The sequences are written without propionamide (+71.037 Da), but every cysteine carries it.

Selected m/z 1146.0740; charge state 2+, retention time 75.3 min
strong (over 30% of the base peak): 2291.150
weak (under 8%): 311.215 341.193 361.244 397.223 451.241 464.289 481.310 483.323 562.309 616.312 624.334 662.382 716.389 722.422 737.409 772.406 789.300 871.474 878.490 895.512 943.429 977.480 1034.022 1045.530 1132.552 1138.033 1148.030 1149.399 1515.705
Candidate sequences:
1. GPAIGIDLGTTYSCVGVFQHGK - 90%
Molecular formula: C102H159N27O31S | Intensity explained: 73% | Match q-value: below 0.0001 | Source protein: Heat shock-related 70 kDa protein 2 (HSPA2, P54652) | Species: Homo sapiens | Neutral mass: 2290.133 Da | Order taken from the database: G1-D7, G9-Y12, G16-V17, F18-Q19, H20-K22
Peak identities:
* 341.193 = y_3
* 451.241 = y_4-18
* 616.312 = y_5
* 624.334 = b_7
* 737.409 = b_8
* 772.406 = y_7
* 871.474 = y_8
* 1045.530 = y_9
* 1132.552 = y_10
* 2291.150 = precursor

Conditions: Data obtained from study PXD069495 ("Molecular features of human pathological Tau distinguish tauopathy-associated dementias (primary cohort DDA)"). Biological source: Homo sapiens. Sample conditions: material: cerebral cortex; clinical group: chronic traumatic encephalopathy; extract: sarkosyl-insoluble fraction. The peptides come from proteins digested with trypsin. Acquisition was done on timsTOF Pro.